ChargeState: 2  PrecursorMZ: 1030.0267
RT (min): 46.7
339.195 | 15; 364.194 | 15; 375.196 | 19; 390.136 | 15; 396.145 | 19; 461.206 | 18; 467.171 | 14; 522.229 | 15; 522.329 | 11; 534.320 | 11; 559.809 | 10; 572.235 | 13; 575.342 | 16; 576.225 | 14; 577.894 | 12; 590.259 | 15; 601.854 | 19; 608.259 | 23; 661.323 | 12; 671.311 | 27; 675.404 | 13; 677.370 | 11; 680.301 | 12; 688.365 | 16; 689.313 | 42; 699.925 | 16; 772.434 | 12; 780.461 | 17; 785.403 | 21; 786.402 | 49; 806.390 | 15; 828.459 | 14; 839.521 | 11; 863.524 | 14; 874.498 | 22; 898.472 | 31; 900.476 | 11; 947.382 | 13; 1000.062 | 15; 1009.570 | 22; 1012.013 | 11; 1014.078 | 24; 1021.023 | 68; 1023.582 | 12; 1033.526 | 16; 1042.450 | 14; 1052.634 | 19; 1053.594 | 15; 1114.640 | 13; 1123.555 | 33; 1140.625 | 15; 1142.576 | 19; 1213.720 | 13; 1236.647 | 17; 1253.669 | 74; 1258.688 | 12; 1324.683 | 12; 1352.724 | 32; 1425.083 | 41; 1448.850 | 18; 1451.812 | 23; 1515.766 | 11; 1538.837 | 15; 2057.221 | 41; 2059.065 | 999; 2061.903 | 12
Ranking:
* EDYLSVVLNQLC(cam)VLHEK (0.90)
Monoisotopic mass: 2058.0456 Da | Mass error: -3.3 ppm | From protein: Albumin (ALB, P02768) | Specificity: one end was not made by the enzyme
What each peak is: b3-H2O (390.136); b5 (608.259); b6-H2O (689.313); y6 (785.403); b7 (806.390); y7 (898.472); precursor-H2O²⁺ (1021.023); b9 (1033.526); y9-NH3 (1123.555); y10-NH3 (1236.647); y10 (1253.669); y11 (1352.724); y12 (1451.812); b13-H2O (1515.766); y13 (1538.837); precursor (2059.065)

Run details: Species sampled: Homo sapiens. Peptides were produced with trypsin as the protease. For these measurements the instrument was maXis.